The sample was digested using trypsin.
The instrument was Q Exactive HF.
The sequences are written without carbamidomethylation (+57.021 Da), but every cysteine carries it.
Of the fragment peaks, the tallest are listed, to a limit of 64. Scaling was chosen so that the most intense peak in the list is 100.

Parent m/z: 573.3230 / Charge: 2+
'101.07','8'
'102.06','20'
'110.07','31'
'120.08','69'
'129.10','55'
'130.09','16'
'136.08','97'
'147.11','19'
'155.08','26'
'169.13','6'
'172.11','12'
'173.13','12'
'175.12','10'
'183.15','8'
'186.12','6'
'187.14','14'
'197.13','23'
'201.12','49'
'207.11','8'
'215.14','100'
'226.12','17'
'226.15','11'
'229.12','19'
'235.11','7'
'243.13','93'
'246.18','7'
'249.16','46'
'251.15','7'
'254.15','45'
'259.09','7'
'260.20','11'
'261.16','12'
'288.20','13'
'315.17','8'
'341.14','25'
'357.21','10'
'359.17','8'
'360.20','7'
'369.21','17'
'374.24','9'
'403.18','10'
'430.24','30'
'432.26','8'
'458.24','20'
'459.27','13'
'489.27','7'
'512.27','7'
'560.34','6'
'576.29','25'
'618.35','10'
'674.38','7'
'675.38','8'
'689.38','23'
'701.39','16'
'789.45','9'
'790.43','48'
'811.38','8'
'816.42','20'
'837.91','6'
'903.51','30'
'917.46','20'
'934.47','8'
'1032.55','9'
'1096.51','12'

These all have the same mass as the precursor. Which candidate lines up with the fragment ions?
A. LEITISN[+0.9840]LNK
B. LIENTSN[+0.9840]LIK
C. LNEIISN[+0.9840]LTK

A

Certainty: very high
Matched peaks: {"a2": 215.14, "b2": 243.13, "y1-H2O": 129.10, "y7": 790.43, "y8": 903.51, "y5": 576.29, "y6": 689.38, "imm E": 102.06, "y1": 147.11, "y1-NH3": 130.09, "y2": 261.16, "y3-NH3": 357.21, "y9": 1032.55, "y3": 374.24, "y4": 489.27}